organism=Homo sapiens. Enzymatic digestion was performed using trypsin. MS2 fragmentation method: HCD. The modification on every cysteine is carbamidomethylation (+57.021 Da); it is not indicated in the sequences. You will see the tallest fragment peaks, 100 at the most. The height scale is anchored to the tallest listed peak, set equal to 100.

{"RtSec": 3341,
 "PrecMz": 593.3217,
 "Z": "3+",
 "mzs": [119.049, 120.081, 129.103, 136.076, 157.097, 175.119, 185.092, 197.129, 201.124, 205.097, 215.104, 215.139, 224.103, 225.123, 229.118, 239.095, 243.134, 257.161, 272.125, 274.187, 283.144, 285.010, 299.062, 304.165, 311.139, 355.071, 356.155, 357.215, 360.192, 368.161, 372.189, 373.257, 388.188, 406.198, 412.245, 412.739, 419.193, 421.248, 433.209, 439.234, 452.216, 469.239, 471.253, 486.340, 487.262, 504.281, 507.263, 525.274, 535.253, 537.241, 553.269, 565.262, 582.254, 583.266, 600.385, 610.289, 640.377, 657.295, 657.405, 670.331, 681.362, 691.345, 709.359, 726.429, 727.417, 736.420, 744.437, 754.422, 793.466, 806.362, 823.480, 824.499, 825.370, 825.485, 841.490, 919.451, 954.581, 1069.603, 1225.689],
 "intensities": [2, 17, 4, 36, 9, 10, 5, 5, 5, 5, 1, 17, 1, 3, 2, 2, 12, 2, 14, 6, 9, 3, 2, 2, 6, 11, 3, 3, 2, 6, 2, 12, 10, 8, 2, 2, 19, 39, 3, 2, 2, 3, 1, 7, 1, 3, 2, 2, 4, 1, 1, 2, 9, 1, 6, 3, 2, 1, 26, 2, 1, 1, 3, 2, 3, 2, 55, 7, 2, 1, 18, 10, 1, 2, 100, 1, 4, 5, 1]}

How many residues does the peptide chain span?
16 amino acid residues.

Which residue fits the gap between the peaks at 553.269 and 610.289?
The distance between the peaks is 57.020, which fits the residue mass of glycine (G), 57.021.

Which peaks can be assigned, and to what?
y1: 175.12
y2: 274.19
y3: 373.26
y4: 486.34
y5: 600.39
y6: 657.41
y7: 744.44
y8: 841.49
y8 2+: 421.25
y9: 954.58
y10: 1069.60
y12: 1225.69
b2: 243.13
b3: 406.20
b4: 553.27
b5: 610.29
b6: 709.36
y2-NH3: 257.16
y6-NH3: 640.38
y7-H2O: 726.43
y7-NH3: 727.42
y8-H2O: 823.48
y8-H2O 2+: 412.25
y8-NH3 2+: 412.74
b2-H2O: 225.12
b3-H2O: 388.19
b4-H2O: 535.25
b6-H2O: 691.35
b8-H2O: 919.45
a2: 215.14
a4: 525.27
a6: 681.36
int GV-CO: 129.10
int GV: 157.10
int PS: 185.09
int DL-CO: 201.12
int FG: 205.10
int VD: 215.10
int DL: 229.12
int GVD: 272.13
int YF-CO: 283.14
int FGV: 304.17
int YF: 311.14
int PSGN: 356.16
int YFG: 368.16
int SGNL: 372.19
int FGVD: 419.19
int PSGNL: 469.24
imm(F): 120.08
imm(Y): 136.08

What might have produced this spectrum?
* ELYFGVDLPSGNLVVR (confident, 99%)